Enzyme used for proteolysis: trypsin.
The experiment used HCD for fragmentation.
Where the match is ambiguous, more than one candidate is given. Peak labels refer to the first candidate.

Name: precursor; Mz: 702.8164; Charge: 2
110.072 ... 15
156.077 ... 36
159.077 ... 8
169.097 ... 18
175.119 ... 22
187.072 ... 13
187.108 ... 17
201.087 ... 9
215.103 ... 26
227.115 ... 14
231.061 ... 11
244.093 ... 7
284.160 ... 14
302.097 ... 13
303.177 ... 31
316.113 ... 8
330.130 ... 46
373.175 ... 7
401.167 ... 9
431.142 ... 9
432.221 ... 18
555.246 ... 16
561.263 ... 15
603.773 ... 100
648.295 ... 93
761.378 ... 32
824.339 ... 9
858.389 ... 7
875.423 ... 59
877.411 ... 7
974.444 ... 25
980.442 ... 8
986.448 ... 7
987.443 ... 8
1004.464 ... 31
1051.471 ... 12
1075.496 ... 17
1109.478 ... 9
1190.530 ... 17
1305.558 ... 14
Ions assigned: 175.119 (y1 +R), 303.177 (y2 +Q), 432.221 (y3 +E), 561.263 (y4 +E), 648.295 (y5 +S), 761.378 (y6 +L), 875.423 (y7 +N), 1004.464 (y8 +E), 1075.496 (y9 +A), 1190.530 (y10 +D), 1305.558 (y11 +D), 215.103 (b2 +VD), 330.130 (b3 +D), 401.167 (b4 +A), 858.389 (y7-NH3), 986.448 (y8-H2O), 987.443 (y8-NH3), 187.108 (a2), 373.175 (a4), 159.077 (int. DA-CO), 187.072 (int. DA), 201.087 (int. AE), 231.061 (int. DD), 244.093 (int. EN), 302.097 (int. DDA), 316.113 (int. DAE), 431.142 (int. DDAE)
Candidate sequences:
1) VDDAENLSEEQR (prob. 99%)
Mods: none; Mass error: +1.3 ppm; Intensity explained: 66%; Neutral mass: 1403.618 Da